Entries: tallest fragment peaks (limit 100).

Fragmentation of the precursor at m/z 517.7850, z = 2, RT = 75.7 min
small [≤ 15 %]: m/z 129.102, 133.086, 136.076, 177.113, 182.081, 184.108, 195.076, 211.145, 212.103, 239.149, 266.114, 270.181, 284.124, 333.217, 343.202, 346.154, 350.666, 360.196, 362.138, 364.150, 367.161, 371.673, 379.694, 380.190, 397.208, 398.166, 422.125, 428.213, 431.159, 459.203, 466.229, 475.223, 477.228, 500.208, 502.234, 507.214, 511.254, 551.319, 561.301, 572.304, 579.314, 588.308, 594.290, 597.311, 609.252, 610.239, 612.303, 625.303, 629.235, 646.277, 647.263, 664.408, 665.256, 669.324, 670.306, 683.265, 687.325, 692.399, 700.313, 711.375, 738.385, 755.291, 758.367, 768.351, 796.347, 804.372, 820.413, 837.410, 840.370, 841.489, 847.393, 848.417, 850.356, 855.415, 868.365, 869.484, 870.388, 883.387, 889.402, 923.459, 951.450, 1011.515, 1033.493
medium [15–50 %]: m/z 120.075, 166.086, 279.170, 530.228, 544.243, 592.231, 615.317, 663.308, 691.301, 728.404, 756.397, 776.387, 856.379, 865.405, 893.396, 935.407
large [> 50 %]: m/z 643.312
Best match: IPADM[Oxidation]VLLF (99%)
PTMs: oxidation on M5; Precursor mass error: +3.5 ppm; Explained intensity: 41%; Protein match: Phospholipid-transporting ATPase VD (ATP10D, Q9P241); Protein's organism: Homo sapiens; Order not shown by the fragments: I1-P2, A3-D4
Identified fragments: 166.086 y1; 211.145 b2; 279.170 y2; 284.124 int PAD; 360.196 int M[Oxidation]VL; 362.138 int DM[Oxidation]V; 397.208 b4; 431.159 int PADM[Oxidation]; 475.223 int DM[Oxidation]VL; 530.228 int PADM[Oxidation]V; 544.243 b5; 579.314 b6-CH4SO; 615.317 a6; 625.303 b6-H2O; 643.312 b6; 692.399 b7-CH4SO; 728.404 a7; 738.385 b7-H2O; 756.397 b7; 841.489 a8; 869.484 b8

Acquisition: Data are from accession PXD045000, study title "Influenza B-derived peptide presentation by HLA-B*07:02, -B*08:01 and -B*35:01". Sample species: Homo sapiens. Conditions of this sample: strain: C1R.B*35:01; material: B-lymphoblastoid cells; genotype: transfected with HLA-B*35:01; treatment: uninfected; extract: HLA class I peptides immunopurified with W6/32 antibody; fraction: pool 4. The peptides were analyzed without enzymatic digestion. Instrument for these spectra: Q Exactive.